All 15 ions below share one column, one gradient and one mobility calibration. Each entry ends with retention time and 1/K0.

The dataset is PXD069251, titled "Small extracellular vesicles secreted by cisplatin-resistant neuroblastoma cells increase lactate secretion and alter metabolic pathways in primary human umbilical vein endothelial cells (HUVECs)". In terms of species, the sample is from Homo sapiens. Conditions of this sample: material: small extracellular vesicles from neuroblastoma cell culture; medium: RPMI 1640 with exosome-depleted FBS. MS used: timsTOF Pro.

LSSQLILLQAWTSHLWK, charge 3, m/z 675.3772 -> 1/K0 0.875, RT 56.3 min
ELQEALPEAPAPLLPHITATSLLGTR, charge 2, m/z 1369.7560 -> 1/K0 1.371, RT 50.9 min
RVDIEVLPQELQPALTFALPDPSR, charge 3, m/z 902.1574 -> 1/K0 0.960, RT 54.7 min
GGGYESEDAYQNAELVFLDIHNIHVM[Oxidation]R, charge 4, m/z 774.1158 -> 1/K0 0.969, RT 45.0 min
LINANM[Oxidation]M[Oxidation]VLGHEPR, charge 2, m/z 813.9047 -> 1/K0 1.096, RT 19.8 min
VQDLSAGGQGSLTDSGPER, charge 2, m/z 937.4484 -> 1/K0 1.093, RT 21.1 min
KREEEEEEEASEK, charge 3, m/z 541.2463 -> 1/K0 0.774, RT 8.8 min
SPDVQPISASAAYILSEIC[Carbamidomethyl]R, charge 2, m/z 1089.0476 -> 1/K0 1.209, RT 55.1 min
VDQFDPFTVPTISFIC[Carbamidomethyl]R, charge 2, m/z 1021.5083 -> 1/K0 1.163, RT 56.2 min
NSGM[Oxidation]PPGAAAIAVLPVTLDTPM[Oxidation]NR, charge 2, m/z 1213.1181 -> 1/K0 1.267, RT 45.5 min
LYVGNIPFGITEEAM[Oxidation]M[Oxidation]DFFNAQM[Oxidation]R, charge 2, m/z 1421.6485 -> 1/K0 1.374, RT 57.0 min
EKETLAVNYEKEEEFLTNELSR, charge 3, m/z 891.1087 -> 1/K0 0.987, RT 41.2 min
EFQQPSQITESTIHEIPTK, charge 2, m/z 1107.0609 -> 1/K0 1.208, RT 31.3 min
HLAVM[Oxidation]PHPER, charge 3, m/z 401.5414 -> 1/K0 0.751, RT 9.6 min
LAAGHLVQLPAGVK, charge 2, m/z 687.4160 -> 1/K0 1.016, RT 28.4 min